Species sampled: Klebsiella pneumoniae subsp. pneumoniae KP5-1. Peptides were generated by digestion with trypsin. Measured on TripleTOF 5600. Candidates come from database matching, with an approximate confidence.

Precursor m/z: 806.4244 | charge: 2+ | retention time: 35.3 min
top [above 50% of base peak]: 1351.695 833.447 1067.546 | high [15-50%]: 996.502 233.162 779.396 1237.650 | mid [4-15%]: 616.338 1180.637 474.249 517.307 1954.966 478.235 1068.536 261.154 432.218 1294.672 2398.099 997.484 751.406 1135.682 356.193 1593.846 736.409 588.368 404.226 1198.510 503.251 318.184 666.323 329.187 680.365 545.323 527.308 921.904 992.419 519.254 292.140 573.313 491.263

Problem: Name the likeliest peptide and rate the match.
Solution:
  FIGGGLAYPYVEGLR (prob. 99%)

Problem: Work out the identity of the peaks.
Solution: y4 = 474.249, y5 = 573.313, y6 = 736.409, y7 = 833.447, y8 = 996.502, y9 = 1067.546, y10 = 1180.637, y11 = 1237.650, y12 = 1294.672, y13 = 1351.695, b2 = 261.154, b3 = 318.184, b5 = 432.218, b6 = 545.323, b7 = 616.338, b8 = 779.396, b6-H2O = 527.308, a2 = 233.162, a5 = 404.226, a6 = 517.307, a8 = 751.406, y9 iso1 = 1068.536

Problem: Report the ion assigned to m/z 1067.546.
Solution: The m/z 1067.546 peak is y9, meaning the last 9 residues (AYPYVEGLR), charge 1+.

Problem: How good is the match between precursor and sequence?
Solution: -7.1 ppm, based on a calculated m/z of 806.4301.

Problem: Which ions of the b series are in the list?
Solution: b2, b3, b5, b6, b7 and b8.